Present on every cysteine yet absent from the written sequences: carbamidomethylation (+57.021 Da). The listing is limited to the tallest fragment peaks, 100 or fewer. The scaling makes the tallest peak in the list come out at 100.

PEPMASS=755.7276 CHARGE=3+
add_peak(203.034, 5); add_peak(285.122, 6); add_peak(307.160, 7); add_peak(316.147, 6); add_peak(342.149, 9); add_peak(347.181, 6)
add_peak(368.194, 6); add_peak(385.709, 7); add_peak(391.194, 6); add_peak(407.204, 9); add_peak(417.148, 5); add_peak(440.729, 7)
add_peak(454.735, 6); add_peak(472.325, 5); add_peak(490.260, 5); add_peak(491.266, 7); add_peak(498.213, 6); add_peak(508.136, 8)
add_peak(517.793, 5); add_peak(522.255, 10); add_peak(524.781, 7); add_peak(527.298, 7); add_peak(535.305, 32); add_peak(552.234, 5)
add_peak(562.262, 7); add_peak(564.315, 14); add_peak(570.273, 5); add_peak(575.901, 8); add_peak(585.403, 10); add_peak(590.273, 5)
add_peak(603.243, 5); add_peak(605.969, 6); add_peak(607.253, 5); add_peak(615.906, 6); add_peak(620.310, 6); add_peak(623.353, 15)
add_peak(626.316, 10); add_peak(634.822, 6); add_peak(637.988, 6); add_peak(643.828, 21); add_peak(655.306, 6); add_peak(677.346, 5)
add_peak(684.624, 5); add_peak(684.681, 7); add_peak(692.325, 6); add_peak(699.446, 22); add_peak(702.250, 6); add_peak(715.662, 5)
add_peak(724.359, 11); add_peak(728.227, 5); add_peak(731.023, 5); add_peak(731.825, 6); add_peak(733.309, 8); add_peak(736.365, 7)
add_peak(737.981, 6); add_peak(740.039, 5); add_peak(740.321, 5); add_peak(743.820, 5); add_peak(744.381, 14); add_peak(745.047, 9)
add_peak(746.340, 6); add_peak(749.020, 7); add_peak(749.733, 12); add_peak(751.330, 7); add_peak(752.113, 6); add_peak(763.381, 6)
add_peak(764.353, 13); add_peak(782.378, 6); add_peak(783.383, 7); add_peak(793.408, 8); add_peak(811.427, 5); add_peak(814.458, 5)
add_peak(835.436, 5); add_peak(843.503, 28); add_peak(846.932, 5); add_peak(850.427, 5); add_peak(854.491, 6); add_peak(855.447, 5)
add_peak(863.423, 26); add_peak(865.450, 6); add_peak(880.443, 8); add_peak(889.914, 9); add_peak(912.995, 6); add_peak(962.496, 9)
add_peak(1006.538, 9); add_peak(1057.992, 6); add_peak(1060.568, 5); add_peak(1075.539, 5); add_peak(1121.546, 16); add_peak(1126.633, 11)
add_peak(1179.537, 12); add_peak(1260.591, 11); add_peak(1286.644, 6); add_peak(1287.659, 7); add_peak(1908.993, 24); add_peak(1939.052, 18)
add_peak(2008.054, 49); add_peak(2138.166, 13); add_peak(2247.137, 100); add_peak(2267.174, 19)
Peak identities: 316.15 (internal EVS), 391.19 (b7++), 440.73 (b8++), 472.33 (y4), 490.26 (b9++), 535.31 (y10++), 570.27 (b10++), 585.40 (y5), 590.27 (b11-NH3++), 626.32 (b6-H2O), 634.82 (y12-H2O++), 643.83 (y12++), 699.45 (y6), 731.83 (b14-NH3++), 749.73 (precursor-H2O+++), 763.38 (b7-H2O), 764.35 (b7-NH3), 811.43 (y15++), 843.50 (y8), 863.42 (b8-NH3), 880.44 (b8), 962.50 (b9-NH3), 1121.55 (b10-H2O), 1126.63 (y11), 1179.54 (b11-NH3), 1286.64 (y12), 1908.99 (y18), 2008.05 (y19)
What it could be:
* QEVSISHVVCGPEGSNLALIR (0.99)
Molecular formula: C96H161N29O32S; Backbone bonds with an ion: 12 of 20; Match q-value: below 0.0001; Observed mass: 2264.161 Da; Residues whose order the peaks leave open: Q1-E2, S4-S6, P12-E13, G14-S15, A18-R21

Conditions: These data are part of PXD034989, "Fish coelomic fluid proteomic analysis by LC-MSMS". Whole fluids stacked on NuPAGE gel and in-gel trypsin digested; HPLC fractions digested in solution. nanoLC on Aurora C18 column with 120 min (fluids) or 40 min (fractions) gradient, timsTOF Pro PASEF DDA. Proteins were proteolysed with trypsin. Spectra from timsTOF Pro.